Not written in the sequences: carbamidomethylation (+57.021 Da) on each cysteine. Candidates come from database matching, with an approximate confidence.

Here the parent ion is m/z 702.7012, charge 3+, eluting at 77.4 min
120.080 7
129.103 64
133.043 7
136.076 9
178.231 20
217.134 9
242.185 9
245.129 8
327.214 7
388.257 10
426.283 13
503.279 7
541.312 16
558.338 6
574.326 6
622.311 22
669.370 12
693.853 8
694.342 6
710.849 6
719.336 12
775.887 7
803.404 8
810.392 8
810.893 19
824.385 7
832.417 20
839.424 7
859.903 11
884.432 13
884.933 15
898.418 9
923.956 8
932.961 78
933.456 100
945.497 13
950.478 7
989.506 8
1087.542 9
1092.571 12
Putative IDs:
1. KLPFAEGLYHFYHN[Deamidated]GLAK - 0.98
PTMs: deamidation on N14 | Bond coverage: 10 of 17 | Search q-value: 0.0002 | From protein: Neuroendocrine convertase 2 (Pcsk2, P21661) | Measured neutral mass: 2105.082 Da
Ion assignments:
y4	388.257
y5 +N[Deamidated]	503.279
y7 +YH	803.404
y8 +F	950.478
y9 +H	1087.542
y12++ +GLY	710.849
y14++ +AE	810.893
y15++ +F	884.432
y16++ +P	932.961
y16+++	622.311
y17++ +L	989.506
b2 +KL	242.185
y1-H2O	129.103
y8-NH3	933.456
y16-H2O++	923.956
b6-NH3	669.370
int(PF-CO)	217.134
int(PF)	245.129
immonium F	120.080
immonium Y	136.076
y15++ 13C	884.933

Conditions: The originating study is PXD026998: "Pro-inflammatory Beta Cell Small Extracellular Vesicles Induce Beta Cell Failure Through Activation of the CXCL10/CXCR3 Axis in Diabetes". Material from Mus musculus was analysed. The sample: strain: MIN6; material: small extracellular vesicles from beta cells. Proteins were digested with trypsin. Instrument = Orbitrap Fusion Lumos; fragmentation = HCD.